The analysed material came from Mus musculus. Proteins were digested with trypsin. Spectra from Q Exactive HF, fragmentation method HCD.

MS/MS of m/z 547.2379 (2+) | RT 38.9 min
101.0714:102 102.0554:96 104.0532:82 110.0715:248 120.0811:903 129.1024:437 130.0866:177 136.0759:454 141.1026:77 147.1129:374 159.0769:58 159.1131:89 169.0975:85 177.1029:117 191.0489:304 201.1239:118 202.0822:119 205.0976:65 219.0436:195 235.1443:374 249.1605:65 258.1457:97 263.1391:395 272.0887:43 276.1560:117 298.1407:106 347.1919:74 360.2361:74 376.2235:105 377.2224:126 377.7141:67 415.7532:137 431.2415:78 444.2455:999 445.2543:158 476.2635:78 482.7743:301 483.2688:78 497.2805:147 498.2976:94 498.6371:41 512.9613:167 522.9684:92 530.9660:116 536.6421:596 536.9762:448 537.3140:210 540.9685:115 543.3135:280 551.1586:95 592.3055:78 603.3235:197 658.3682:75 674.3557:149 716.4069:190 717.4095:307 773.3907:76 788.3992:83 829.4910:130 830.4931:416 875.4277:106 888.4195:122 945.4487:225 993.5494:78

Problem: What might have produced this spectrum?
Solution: DCSNMVPAEK
Confidence: 99%

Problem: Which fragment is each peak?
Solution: 102.0554 [imm E]; 104.0532 [imm M]; 129.1024 [y1-H2O]; 130.0866 [y1-NH3]; 147.1129 [y1]; 191.0489 [a2]; 219.0436 [b2]; 258.1457 [y2-H2O]; 276.1560 [y2]; 298.1407 [internal PAE]; 347.1919 [y3]; 444.2455 [y4]; 543.3135 [y5]; 551.1586 [b5]; 674.3557 [y6]; 788.3992 [y7]; 875.4277 [y8]
Probably co-isolated: VYLLQDGRK, charge 2, m/z 546.31; its peaks: 263.1391 [b2]; 360.2361 [y3]; 376.2235 [b3]; 603.3235 [y5]; 716.4069 [y6]; 829.4910 [y7]